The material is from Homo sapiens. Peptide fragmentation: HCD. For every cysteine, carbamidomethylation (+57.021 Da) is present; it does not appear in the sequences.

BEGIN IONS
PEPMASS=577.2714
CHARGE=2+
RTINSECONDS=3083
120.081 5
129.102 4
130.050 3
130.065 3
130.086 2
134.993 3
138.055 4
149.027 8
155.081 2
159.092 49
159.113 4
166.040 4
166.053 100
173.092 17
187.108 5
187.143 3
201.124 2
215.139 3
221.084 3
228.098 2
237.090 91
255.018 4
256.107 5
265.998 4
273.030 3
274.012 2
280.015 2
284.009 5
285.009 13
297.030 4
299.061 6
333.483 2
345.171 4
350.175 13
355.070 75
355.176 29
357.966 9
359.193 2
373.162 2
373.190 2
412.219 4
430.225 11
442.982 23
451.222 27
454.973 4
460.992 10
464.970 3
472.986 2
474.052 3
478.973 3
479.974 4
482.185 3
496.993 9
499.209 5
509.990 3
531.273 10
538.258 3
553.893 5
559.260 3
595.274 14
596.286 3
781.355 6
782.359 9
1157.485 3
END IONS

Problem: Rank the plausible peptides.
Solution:
* VSWWGSTLAM(ox) [0.99]

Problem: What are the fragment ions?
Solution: 159.09 (immonium W), 159.11 (a2), 166.05 (y1), 173.09 (y2-CH4SO), 187.11 (b2), 187.14 (internal-TL-CO), 215.14 (internal-TL), 237.09 (y2), 350.18 (y3), 355.18 (b3-H2O), 359.19 (internal-GSTL), 373.19 (b3), 451.22 (y4), 538.26 (y5), 595.27 (y6), 781.36 (y7)

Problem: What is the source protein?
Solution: E3 SUMO-protein ligase ZBED1 (ZBED1, O96006), residues 351 to 360.